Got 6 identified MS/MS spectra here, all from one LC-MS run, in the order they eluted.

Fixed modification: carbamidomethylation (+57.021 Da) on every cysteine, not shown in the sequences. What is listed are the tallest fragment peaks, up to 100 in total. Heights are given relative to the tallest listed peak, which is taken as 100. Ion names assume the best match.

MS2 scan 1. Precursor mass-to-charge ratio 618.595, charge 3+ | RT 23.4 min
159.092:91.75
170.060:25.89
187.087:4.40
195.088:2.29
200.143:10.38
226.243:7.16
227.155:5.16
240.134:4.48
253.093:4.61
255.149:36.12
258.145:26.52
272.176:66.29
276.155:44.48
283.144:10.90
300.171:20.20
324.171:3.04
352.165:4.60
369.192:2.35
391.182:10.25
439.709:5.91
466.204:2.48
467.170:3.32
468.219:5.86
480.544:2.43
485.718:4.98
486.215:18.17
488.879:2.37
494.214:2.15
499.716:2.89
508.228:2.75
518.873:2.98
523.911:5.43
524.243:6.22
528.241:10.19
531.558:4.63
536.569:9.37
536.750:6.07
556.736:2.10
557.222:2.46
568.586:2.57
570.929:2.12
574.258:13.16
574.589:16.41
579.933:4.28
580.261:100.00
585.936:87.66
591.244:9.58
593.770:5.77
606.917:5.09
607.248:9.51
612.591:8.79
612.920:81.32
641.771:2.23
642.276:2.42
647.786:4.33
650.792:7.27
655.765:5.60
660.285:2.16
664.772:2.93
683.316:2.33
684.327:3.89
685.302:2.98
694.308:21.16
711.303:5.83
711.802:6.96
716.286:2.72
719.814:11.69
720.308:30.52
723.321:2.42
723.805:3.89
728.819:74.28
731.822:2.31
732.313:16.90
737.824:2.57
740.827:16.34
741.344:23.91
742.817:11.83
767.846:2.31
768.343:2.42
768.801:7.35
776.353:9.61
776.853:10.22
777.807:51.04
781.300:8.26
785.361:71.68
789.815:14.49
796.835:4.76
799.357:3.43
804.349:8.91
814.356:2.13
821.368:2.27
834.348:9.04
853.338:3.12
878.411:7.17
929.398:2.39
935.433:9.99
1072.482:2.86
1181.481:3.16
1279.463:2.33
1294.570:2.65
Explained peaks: 159.092 imm(W), 187.087 y3-H2O++, 195.088 internal-HG, 253.093 internal-HD, 258.145 y2-H2O, 272.176 a2, 276.155 y2, 300.171 b2, 369.192 b3-H3PO4, 391.182 y3, 439.709 y8++, 467.170 b3, 468.219 y9++, 508.228 b9-H3PO4++, 518.873 y14+++, 528.241 y4, 536.750 y10++, 557.222 b9++, 585.936 precursor-H3PO4+++, 593.770 y11++, 612.591 precursor-H2O+++, 612.920 precursor-NH3+++, 642.276 y12-NH3++, 650.792 y12++, 683.316 b13-H3PO4++, 684.327 y6, 685.302 y13-H2O++, 694.308 y13++, 728.819 y14-H3PO4++, 740.827 b14-H3PO4++, 768.801 y14-H2O++, 777.807 y14++, 781.300 b14-NH3++, 785.361 y15-H3PO4++, 789.815 b14++, 821.368 b7-H3PO4, 834.348 y15++, 878.411 y8, 935.433 y9, 1072.482 y10
Assignment: WLS[Phospho]SNNHGHGGVHDEK
Confidence in the match: 90%
Next best: WLSS[Phospho]NNHGHGGVHDEK - 5%
Matched intensity: 60%
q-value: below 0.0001
Observed mass: 1852.763 Da

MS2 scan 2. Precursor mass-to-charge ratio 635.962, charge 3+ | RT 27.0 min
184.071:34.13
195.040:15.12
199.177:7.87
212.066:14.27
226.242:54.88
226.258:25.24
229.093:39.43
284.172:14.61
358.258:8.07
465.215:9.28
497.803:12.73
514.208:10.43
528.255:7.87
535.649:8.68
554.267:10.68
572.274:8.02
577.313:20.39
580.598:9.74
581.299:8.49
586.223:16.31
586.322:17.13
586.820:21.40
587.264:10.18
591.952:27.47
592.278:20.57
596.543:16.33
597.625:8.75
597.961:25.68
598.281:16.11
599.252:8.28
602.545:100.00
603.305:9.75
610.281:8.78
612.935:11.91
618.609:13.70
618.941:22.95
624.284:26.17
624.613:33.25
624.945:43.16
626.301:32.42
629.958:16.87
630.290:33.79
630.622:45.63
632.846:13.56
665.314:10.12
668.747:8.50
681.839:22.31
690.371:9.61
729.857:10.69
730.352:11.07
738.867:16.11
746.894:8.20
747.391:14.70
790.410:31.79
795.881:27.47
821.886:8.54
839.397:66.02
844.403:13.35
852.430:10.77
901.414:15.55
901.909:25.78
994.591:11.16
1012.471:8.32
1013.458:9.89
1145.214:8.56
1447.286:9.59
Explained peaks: 212.066 b2-NH3, 229.093 b2, 284.172 y2, 497.803 y8++, 581.299 y9++, 603.305 precursor-H3PO4+++, 629.958 precursor-H2O+++, 630.290 precursor-NH3+++, 630.622 precursor-NH3+++ iso1, 632.846 y11-H3PO4++, 681.839 y11++, 729.857 y12-H2O++, 730.352 y12-NH3++, 746.894 y13-H3PO4++, 747.391 y13-H3PO4++ iso1, 790.410 y14-H3PO4++, 795.881 y13++, 839.397 y14++, 994.591 y8
Assignment: NNSNNSNS[Phospho]PHHLLLHK
Confidence in the match: 85%
Next best: another sequence or form - 15%
Matched intensity: 32%
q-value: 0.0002
Observed mass: 1904.864 Da

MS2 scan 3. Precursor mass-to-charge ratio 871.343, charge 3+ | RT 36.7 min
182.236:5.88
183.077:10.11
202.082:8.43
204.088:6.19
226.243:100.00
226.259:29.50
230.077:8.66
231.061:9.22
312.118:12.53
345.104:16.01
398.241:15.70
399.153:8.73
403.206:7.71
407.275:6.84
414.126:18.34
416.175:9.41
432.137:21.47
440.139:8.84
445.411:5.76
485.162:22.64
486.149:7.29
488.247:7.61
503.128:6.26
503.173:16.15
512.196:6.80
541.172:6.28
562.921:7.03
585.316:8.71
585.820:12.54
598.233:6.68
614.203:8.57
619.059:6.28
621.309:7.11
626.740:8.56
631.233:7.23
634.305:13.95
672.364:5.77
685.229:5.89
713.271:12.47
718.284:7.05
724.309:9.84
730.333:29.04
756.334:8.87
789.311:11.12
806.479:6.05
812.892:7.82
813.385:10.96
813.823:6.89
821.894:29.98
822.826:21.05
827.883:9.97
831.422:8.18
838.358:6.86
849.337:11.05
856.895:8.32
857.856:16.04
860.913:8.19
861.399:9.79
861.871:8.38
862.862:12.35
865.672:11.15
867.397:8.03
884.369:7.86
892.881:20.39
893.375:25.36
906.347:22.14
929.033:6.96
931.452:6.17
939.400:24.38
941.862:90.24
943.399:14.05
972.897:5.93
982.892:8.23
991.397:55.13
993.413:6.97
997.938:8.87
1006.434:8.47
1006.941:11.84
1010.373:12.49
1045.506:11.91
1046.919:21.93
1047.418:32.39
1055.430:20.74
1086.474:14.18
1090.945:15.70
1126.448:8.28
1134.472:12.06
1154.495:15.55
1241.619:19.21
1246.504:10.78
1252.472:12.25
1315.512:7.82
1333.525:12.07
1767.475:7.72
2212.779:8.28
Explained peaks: 231.061 b2, 345.104 b3, 403.206 y3, 414.126 b4-H2O, 432.137 b4, 485.162 b5-H2O, 486.149 b5-NH3, 503.173 b5, 598.233 y10++, 614.203 b6-NH3, 626.740 y11++, 631.233 b6, 685.229 y5, 713.271 b7-NH3, 718.284 y13-NH3++, 724.309 y6-H3PO4, 865.672 precursor-NH3+++, 892.881 y17-H3PO4++, 893.375 y17-H3PO4++ iso1, 906.347 y16++, 941.862 y17++, 982.892 y18-NH3++, 991.397 y18++, 1006.434 y19-H3PO4++, 1006.941 y19-H3PO4++ iso1, 1010.373 y8, 1046.919 y19-NH3++, 1047.418 y19-NH3++ iso1, 1055.430 y19++, 1090.945 y20++, 1134.472 y21++, 1154.495 y11-H3PO4, 1252.472 y11
Assignment: DDNSAQVADDESLGGQTSHS[Phospho]DNNR
Confidence in the match: 95%
Next best: nothing close
Matched intensity: 44%
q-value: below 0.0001
Observed mass: 2611.007 Da

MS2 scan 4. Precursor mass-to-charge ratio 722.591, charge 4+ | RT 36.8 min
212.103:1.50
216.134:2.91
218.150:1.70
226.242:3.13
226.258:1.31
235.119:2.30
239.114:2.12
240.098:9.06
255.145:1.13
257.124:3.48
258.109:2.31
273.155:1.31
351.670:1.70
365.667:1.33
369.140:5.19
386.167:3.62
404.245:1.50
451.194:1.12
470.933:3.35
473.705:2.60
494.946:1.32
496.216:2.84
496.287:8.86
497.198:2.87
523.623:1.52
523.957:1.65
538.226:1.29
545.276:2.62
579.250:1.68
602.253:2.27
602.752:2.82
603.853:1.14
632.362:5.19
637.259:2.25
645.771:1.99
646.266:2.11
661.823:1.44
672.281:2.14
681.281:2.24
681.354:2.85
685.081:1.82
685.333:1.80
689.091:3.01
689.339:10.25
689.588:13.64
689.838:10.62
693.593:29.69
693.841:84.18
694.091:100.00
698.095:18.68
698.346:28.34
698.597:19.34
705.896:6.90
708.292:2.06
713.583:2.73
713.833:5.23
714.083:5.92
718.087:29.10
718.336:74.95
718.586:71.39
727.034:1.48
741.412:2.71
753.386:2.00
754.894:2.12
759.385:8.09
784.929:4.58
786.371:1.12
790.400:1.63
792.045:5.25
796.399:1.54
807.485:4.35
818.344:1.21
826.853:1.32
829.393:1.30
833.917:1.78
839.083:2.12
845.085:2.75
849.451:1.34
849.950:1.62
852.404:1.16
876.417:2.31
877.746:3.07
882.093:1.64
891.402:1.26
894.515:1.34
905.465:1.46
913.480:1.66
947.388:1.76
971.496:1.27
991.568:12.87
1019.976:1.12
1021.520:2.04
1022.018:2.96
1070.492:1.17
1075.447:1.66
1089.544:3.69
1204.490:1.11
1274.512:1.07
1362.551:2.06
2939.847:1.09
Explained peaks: 218.150 y2, 239.114 b2-H2O, 240.098 b2-NH3, 255.145 internal-GSK-H2O, 257.124 b2, 273.155 internal-GSK, 365.667 b6-H2O++, 369.140 b3-NH3, 386.167 b3, 404.245 y8-H3PO4++, 451.194 internal-PHTD, 473.705 b8-H2O++, 496.216 b4-H2O, 496.287 y10-H3PO4++, 497.198 b4-NH3, 538.226 b9-NH3++, 545.276 y10++, 579.250 internal-PHTDQ, 602.253 b10-H2O++, 602.752 b10-NH3++, 603.853 y12-H3PO4++, 632.362 y13-H3PO4++, 645.771 b11-H2O++, 646.266 b11-NH3++, 681.281 b12-H2O++, 681.354 y13++, 698.095 precursor-H3PO4++++, 698.346 precursor-H3PO4++++ iso1, 698.597 precursor-H3PO4++++ iso2, 705.896 y14-H3PO4++, 708.292 internal-PHTDQE, 718.087 precursor-H2O++++, 718.336 precursor-NH3++++, 718.586 precursor-NH3++++ iso1, 741.412 y15-H3PO4++, 754.894 y14++, 784.929 y16-H3PO4++, 790.400 y15++, 792.045 y22+++, 807.485 y8-H3PO4, 826.853 b15-H2O++, 833.917 y16++, 849.451 y17-H3PO4++, 849.950 y17-H3PO4++ iso1, 877.746 y24+++, 894.515 y9-H3PO4, 905.465 y8, 913.480 y18-H3PO4++, 947.388 b8-NH3, 991.568 y10-H3PO4, 1019.976 y19++, 1021.520 y20-H3PO4++, 1022.018 y20-H3PO4++ iso1, 1075.447 b9-NH3, 1089.544 y10, 1204.490 b10-NH3, 1362.551 b12-NH3
Assignment: QQEQPHTDQESAFGSKPSPARPVS[Phospho]AK
Confidence in the match: 95%
Next best: nothing close
Matched intensity: 54%
Observed mass: 2886.335 Da

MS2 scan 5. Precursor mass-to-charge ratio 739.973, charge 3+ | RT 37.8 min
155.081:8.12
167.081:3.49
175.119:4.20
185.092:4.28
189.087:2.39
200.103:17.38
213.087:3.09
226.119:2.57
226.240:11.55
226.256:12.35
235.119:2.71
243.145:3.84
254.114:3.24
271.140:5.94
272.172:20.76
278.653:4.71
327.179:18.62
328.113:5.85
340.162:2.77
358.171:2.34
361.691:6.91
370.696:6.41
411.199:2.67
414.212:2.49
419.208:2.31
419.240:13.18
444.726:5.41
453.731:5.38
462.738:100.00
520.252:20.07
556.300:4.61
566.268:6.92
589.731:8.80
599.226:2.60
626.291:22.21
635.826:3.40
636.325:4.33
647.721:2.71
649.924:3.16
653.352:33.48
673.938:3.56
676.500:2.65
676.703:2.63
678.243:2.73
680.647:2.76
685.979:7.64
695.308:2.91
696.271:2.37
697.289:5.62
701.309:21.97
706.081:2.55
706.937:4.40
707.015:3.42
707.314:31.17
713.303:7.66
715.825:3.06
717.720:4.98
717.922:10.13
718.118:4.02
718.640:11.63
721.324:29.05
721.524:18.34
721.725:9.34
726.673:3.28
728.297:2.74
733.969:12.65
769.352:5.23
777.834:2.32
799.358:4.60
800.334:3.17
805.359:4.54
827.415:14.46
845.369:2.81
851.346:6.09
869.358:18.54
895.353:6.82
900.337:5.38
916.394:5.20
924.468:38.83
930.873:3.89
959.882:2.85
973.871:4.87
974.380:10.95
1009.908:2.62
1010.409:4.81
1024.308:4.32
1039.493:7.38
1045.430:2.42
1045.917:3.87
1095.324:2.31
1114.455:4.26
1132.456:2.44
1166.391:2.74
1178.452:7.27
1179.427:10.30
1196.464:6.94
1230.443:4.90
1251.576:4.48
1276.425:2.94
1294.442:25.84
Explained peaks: 167.081 internal-PS-H2O, 175.119 y1, 185.092 internal-PS, 200.103 b3, 213.087 internal-PD, 235.119 internal-PH, 243.145 a4, 271.140 b4, 272.172 y2, 278.653 y4++, 327.179 y5++, 328.113 internal-PDD, 340.162 b5-H2O, 358.171 b5, 361.691 y6-H2O++, 370.696 y6++, 411.199 b6-H2O, 414.212 y7++, 419.240 y3, 453.731 y8-H2O++, 462.738 y8++, 520.252 y9++, 556.300 y4, 566.268 b7, 599.226 internal-PDDPSS, 626.291 y11++, 636.325 y5-NH3, 647.721 b13++, 653.352 y5, 697.289 y19+++, 707.314 precursor-H3PO4+++, 713.303 b8, 718.640 precursor-CH4SO+++, 733.969 precursor-H2O+++, 777.834 y14-H3PO4++, 800.334 b9, 827.415 y7, 851.346 b18-H3PO4++, 869.358 b10-H3PO4, 895.353 y15++, 900.337 b18++, 924.468 y8, 930.873 y16++, 973.871 b19++, 974.380 y17++, 1009.908 y18++, 1010.409 y18++ iso1, 1039.493 y9, 1045.430 y19++, 1196.464 b13-H3PO4, 1230.443 b13-CH4SO, 1251.576 y11, 1276.425 b13-H2O, 1294.442 b13
Assignment: GAAASAHM[Oxidation]SS[Phospho]PDDPSSPHFPR
Confidence in the match: 98%
Next best: nothing close
Matched intensity: 68%
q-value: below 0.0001
Observed mass: 2216.897 Da

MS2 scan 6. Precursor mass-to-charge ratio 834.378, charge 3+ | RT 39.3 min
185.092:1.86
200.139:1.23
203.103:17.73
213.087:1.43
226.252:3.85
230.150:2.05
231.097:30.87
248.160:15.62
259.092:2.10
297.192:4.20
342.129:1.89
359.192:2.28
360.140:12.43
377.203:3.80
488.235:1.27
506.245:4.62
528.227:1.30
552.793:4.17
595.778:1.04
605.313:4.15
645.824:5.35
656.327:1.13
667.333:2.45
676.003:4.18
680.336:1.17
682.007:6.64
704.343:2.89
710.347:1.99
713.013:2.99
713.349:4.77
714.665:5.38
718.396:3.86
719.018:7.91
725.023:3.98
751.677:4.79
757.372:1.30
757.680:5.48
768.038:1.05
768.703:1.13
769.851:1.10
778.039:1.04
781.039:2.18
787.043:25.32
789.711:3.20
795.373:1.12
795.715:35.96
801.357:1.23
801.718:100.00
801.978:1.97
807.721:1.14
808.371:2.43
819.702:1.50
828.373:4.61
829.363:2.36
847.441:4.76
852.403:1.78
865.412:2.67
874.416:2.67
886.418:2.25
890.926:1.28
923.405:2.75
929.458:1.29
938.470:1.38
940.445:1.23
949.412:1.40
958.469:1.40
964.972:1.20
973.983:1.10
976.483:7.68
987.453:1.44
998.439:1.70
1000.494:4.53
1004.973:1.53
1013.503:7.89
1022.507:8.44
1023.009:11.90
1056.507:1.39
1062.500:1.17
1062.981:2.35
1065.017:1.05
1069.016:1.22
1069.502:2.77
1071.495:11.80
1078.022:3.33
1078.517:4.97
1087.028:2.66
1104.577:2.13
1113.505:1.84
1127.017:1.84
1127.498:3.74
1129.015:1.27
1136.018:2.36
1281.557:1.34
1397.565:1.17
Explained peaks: 200.139 internal-AK, 203.103 a2, 213.087 b2-H2O, 230.150 y2-H2O, 231.097 b2, 248.160 y2, 259.092 internal-EE, 297.192 internal-PAK, 342.129 b3-H2O, 359.192 y3-H2O, 360.140 b3, 377.203 y3, 488.235 y4-H2O, 506.245 y4, 528.227 b5, 552.793 y9++, 605.313 y5, 645.824 y11++, 656.327 b6, 680.336 y12-H3PO4++, 714.665 y19+++, 718.396 y6, 757.372 b7, 757.680 y20+++, 801.718 precursor-H3PO4+++, 828.373 precursor-H2O+++, 847.441 y7, 874.416 y16-H3PO4++, 886.418 b8, 923.405 y16++, 938.470 y17-H3PO4++, 958.469 y8-H2O, 973.983 y18-H3PO4++, 976.483 y8, 987.453 y17++, 998.439 b18++, 1022.507 y19-H3PO4++, 1023.009 y19-H3PO4++ iso1, 1062.500 y19-H2O++, 1071.495 y19++, 1087.028 y20-H3PO4++, 1104.577 y9, 1113.505 b11-H3PO4, 1127.017 y20-H2O++, 1129.015 b21-H3PO4++, 1136.018 y20++
Assignment: TEEPAKTEGTS[Phospho]GEKEEIVEETK
Confidence in the match: 95%
Next best: TEEPAKTEGT[Phospho]SGEKEEIVEETK - 5%
Matched intensity: 63%
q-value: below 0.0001
Observed mass: 2500.112 Da

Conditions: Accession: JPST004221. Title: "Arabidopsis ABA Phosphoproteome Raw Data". Sample species: Arabidopsis thaliana. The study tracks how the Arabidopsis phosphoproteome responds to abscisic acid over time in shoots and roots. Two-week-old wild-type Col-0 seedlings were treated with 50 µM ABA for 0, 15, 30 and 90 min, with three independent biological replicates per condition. Phosphopeptides enriched by HAMMOC (hydroxy acid-modified metal oxide chromatography); label-free quantification by data-dependent acquisition on a Q Exactive. Conditions of this sample: strain: Col-0; genotype: wild type; material: root; treatment: abscisic acid (ABA); dose: 50 µM; time: 0 min; extract: phosphopeptide enrichment (HAMMOC). Digestion: trypsin. For these measurements the instrument was Q Exactive and fragmentation was done by HCD.